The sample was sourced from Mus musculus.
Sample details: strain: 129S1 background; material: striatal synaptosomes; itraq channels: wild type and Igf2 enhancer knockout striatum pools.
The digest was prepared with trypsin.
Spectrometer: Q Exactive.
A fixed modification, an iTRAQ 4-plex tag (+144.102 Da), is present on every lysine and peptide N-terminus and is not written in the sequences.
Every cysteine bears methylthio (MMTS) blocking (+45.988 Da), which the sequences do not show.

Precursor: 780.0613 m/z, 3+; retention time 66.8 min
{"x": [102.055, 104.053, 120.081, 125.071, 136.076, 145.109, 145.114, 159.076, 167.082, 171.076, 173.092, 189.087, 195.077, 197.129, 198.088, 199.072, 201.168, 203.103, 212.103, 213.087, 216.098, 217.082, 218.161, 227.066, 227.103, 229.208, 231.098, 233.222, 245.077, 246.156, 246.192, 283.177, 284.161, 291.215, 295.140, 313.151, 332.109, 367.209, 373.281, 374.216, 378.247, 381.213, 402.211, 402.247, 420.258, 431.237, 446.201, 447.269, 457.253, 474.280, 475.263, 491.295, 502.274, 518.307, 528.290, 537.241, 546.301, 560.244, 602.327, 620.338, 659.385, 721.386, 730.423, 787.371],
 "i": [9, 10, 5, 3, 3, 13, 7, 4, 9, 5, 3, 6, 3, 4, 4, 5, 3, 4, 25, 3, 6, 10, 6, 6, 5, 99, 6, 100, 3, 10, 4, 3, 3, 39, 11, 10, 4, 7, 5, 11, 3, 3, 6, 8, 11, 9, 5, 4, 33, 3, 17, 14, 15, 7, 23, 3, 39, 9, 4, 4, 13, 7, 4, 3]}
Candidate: TQTAIASEDMPNTLTEAEK
Conf.: firm
Other candidates: none
Modified residues: only the fixed ones
Formula: C92[13C]6H164N24[15N]2O37S
Monoisotopic mass: 2337.1613 Da
Protein match: Spectrin beta chain, non-erythrocytic 1 (Sptbn1, Q62261)
Order not shown by the fragments: S7-L14
Identified fragments: Imm-E at 102.055, Imm-M at 104.053, whole tag at 145.109, a1 at 218.161, b1 at 246.156, y1 at 291.215, PNT-H2O internal at 295.140, PNT internal at 313.151, SED internal at 332.109, b2 at 374.216, y2-H2O at 402.247, y2 at 420.258, a3 at 447.269, b3-H2O at 457.253, b3 at 475.263, y3 at 491.295, a4 at 518.307, b4-H2O at 528.290, b4 at 546.301, y4-H2O at 602.327, y4 at 620.338, b5 at 659.385, y5 at 721.386, b6 at 730.423